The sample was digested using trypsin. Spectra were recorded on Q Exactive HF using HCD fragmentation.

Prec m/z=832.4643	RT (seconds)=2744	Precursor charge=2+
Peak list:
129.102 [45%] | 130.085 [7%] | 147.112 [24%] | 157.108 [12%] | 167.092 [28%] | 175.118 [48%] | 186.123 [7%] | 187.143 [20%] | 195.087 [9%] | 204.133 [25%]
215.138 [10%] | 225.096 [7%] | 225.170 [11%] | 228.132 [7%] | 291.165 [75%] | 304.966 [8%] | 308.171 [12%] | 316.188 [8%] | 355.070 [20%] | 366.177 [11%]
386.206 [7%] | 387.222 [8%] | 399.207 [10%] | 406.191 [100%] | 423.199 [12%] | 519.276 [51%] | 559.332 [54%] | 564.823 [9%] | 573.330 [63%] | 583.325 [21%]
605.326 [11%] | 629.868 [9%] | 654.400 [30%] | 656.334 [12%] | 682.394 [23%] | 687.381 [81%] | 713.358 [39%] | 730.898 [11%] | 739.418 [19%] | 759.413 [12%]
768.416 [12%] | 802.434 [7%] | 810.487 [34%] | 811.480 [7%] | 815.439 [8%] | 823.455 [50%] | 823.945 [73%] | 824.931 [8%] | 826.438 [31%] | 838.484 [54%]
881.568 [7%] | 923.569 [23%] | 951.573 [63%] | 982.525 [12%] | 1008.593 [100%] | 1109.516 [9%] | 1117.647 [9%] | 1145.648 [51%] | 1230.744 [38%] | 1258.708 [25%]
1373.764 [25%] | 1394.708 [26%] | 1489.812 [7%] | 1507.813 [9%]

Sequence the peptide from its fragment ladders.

From precursor m/z 832.4643 and charge 2+, the neutral mass comes to 1662.914 Da.

y series (read from the C-terminus; start 19.018, water plus a proton):
y1 147.112: +128.094 = K
y2 204.133: +57.021 = G
y3 291.165: +87.032 = S
y4 406.191: +115.026 = D
y5 519.276: +113.085 = L/I
y6 656.334: +137.058 = H
y7 713.358: +57.024 = G
y8 826.438: +113.080 = L/I
y 982.525: +156.087 = perhaps R, or G + V (order unknown)
y 1507.813: +525.288 = a gap, left open
The last y ion falls 156.11 short of MH+, which corresponds to R

Here is the b series, read from the N-terminus and starting from a proton (1.007):
b 583.325: +582.318 = a gap, left open
b 682.394: +99.069 = V
b 739.418: +57.024 = G
b 838.484: +99.066 = V
b 951.573: +113.089 = L/I
b 1008.593: +57.020 = G
b 1145.648: +137.055 = H
b 1373.764: +228.116 = perhaps D + L/I, or E + V (order unknown)
From the final b ion to the whole peptide (MH+ minus water): 272.15 = a gap, left open

From b 583.325, y 1507.813 and the neutral mass: 426.21 = a gap, left open

The steps fix R(426.21 Da)VGVLGHLDSGK, where a mass stands for residues that they leave open. L = Leu or Ile.

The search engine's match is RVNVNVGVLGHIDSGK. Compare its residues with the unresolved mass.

426.21: VNVN, 426.223 by calculation
Peptide mass: 1662.917 Da (calculated).

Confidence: confident
Identified fragments: [(147.11, "y1"), (204.13, "y2"), (291.17, "y3"), (406.19, "y4"), (519.28, "y5"), (656.33, "y6"), (713.36, "y7"), (826.44, "y8"), (982.53, "y10"), (1507.81, "y15"), (583.33, "b5"), (682.39, "b6"), (739.42, "b7"), (838.48, "b8"), (951.57, "b9"), (1008.59, "b10"), (1145.65, "b11"), (573.33, "b11(2+)"), (629.87, "b12(2+)"), (1373.76, "b13"), (687.38, "b13(2+)"), (730.90, "b14(2+)"), (759.41, "b15(2+)"), (129.10, "y1-H2O"), (130.09, "y1-NH3"), (186.12, "y2-H2O"), (1489.81, "y15-H2O"), (564.82, "b11-NH3(2+)"), (654.40, "a6"), (810.49, "a8"), (923.57, "a9"), (1117.65, "a11"), (823.46, "prec-H2O(2+)"), (823.95, "prec-NH3(2+)"), (167.09, "internal GH-CO"), (195.09, "internal GH"), (308.17, "internal LGH"), (366.18, "internal HID"), (423.20, "internal GHID")]